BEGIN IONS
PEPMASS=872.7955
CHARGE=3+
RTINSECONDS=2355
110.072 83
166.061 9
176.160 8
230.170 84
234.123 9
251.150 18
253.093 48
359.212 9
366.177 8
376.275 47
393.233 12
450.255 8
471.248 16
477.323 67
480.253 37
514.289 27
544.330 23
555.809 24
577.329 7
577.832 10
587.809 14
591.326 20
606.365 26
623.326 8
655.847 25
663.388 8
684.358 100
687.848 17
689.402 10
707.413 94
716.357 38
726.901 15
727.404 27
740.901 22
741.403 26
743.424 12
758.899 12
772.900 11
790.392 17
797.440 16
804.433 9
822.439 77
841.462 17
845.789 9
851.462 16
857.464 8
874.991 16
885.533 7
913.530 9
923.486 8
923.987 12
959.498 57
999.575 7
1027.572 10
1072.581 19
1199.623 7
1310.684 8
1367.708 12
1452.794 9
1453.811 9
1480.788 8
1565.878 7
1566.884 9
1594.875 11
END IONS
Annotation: imm H = 110.072 | intact tag = 230.170 | IH internal = 251.150 | HD internal = 253.093 | b1 = 359.212 | IHD internal = 366.177 | y1 = 376.275 | y6-H2O^2 = 471.248 | y2 = 477.323 | y6^2 = 480.253 | b7^2 = 514.289 | b8^2 = 587.809 | y3 = 606.365 | b9^2 = 623.326 | b10^2 = 687.848 | y4-H2O = 689.402 | y4 = 707.413 | b11^2 = 716.357 | b4 = 743.424 | b12^2 = 772.900 | b5-NH3 = 797.440 | y5-H2O = 804.433 | y5 = 822.439 | p-CH4SO^3 = 851.462 | a6 = 885.533 | b6 = 913.530 | y6 = 959.498 | a7 = 999.575 | b7 = 1027.572 | y7 = 1072.581 | b10-CH4SO = 1310.684 | b11-CH4SO = 1367.708 | b12-CH4SO = 1480.788
Hits:
1. (tmt)-ERVEAVNM(ox)AEGIIHDTETK(tmt) | confident
Formula: C105[13C]8H188N28[15N]2O38S | Calculated monoisotopic mass: 2615.3631 Da | Matched intensity: 65% | Backbone bonds with an ion: 15 of 18 | Protein: Stress-70 protein, mitochondrial (Hspa9, P38647) | Protein positions: 577-595 | Organism: Mus musculus | Residues the ladder does not order: R2-E4, A5-V6

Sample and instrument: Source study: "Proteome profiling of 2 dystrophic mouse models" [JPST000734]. organism=Mus musculus. Recorded for this sample: strain: C57BL/6 background; material: tibialis anterior muscle; health: mixed: healthy and Duchenne muscular dystrophy models; multiplexed genotypes: wild type, mdx, mdx52 (3 mice each); fraction: IEF fraction 50. The peptides come from proteins digested with trypsin. How were the spectra acquired? On Q Exactive, using HCD.